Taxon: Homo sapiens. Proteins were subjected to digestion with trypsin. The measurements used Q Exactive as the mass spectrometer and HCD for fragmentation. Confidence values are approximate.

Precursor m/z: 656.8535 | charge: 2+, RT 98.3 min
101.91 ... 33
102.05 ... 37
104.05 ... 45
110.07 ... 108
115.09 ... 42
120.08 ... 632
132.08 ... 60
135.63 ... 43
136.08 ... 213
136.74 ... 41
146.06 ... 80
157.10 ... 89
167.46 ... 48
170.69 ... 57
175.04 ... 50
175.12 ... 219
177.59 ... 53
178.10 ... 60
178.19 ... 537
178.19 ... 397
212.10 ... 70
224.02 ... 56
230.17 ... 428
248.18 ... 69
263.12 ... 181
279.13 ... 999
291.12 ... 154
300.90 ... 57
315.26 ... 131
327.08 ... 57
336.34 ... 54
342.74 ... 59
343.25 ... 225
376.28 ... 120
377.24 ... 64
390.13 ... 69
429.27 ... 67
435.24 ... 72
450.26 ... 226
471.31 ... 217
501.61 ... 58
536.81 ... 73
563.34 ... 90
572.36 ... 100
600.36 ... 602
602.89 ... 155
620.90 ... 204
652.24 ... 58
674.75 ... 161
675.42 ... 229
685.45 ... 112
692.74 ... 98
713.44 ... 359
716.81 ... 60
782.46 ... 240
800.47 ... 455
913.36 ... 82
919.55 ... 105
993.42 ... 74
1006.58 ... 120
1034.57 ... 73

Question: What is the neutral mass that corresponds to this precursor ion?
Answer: Subtract 1.00728 from the m/z and multiply the result by 2: 1311.692 Da.

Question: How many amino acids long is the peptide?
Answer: 9 residues in total.

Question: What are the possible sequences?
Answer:
  (+229.16)-IQELSFSPY [very strong, 98%]

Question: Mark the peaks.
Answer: 102.05 = E immonium | 120.08 = F immonium | 136.08 = Y immonium | 230.17 = intact tag | 279.13 = y2 | 315.26 = a1 | 343.25 = b1 | 471.31 = b2 | 572.36 = a3 | 600.36 = b3 | 685.45 = a4 | 713.44 = b4 | 782.46 = b5-H2O | 800.47 = b5 | 1006.58 = a7 | 1034.57 = b7

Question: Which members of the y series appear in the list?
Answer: y2.

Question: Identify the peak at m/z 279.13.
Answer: At m/z 279.13: y2, corresponding to the last 2 residues (PY), charge 1+.